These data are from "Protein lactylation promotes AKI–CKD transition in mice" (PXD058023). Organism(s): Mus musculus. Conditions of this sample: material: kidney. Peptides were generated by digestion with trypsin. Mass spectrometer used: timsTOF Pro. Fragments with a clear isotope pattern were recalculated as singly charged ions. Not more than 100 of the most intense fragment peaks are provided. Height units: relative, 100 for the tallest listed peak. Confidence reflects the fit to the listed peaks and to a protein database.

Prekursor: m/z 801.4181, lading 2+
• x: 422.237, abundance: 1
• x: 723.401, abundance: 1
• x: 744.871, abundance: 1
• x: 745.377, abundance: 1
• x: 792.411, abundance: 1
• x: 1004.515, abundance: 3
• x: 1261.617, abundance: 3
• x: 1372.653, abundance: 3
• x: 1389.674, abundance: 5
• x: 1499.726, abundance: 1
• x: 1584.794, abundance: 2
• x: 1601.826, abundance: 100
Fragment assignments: 422.237 is y3; 723.401 is y5; 1004.515 is y8; 1261.617 is y10; 1389.674 is y11; 744.871 is y12^2; 1372.653 is y11-17; 792.411 is prec-18^2; 1601.826 is prec; 745.377 is y12^2 M+1
ID: LVQEQGSHSK[+86.0368]FQK
Confidence in the match: 90%
Runners-up: none close
Calculated mass: 1600.8209 Da; Explained intensity: 98%; Bonds covered: 6 of 12; From protein: Myosin-10 (Myh10, Q61879); Location: 553-565; Species: Mus musculus